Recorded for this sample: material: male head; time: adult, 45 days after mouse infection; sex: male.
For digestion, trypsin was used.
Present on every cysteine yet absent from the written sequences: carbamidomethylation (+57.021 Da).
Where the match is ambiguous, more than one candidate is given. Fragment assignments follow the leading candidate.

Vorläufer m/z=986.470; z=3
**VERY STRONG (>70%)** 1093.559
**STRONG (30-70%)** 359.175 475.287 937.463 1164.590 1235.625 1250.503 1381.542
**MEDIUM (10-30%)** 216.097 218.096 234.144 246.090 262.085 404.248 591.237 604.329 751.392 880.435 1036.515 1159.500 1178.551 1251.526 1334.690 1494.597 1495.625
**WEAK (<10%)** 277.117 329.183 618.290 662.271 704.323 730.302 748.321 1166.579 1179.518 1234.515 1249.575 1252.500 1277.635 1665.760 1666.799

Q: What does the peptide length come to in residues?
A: The peptide is 29 residues long.

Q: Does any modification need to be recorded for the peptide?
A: Yes, specifically oxidation on M13.

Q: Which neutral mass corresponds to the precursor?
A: 2956.388 Da, where the mass equals 3 times (m/z − 1.00728).

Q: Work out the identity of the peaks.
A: y2 234.144, y4 404.248, y5 475.287, y6 604.329, y7 751.392, y8 880.435, y9 937.463, y10 1036.515, y11 1093.559, y12 1164.590, y13 1235.625, y14 1334.690, y25++ 1249.575, b2 246.090, b3 359.175, b6 618.290, b12 1250.503, a2 218.096, SQ internal 216.097, EF internal 277.117, AGIS internal 329.183

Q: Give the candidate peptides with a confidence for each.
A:
1) NMITGTSQADCAM[+15.9949]LIVAAGVGEFEAGISK (secure)